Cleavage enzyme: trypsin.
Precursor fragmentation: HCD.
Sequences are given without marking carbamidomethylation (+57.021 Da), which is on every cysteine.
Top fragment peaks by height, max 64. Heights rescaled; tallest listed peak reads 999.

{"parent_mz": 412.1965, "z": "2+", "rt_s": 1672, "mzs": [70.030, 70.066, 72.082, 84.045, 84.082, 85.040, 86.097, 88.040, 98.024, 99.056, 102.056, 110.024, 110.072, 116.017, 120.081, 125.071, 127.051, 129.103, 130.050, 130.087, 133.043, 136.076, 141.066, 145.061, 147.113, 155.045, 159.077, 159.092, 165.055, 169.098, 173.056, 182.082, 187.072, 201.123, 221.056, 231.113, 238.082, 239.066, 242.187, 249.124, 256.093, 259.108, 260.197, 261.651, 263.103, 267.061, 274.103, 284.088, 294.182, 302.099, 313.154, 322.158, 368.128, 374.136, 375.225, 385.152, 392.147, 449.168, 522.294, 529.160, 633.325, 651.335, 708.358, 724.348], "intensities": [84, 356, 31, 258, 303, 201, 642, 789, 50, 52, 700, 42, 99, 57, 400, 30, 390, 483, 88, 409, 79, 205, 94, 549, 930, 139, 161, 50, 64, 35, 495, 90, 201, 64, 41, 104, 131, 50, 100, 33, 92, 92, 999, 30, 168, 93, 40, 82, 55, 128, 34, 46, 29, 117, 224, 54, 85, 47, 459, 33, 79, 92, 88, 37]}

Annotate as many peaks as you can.
y1 147.113
y2 294.182
y4 522.294
y4 2+ 261.651
y5 651.335
y6 708.358
b2 173.056
b3 302.099
y1-H2O 129.103
y1-NH3 130.087
y5-H2O 633.325
b2-H2O 155.045
b3-H2O 284.088
a1 88.040
a2 145.061
a3 274.103
internal GE-CO 159.077
internal GE 187.072
internal DF 263.103
Imm-E-H2O 84.045
Imm-K-NH3 84.082
Imm-L/I 86.097
Imm-E 102.056
Imm-F 120.081

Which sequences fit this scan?
DGELDFK, probability 95%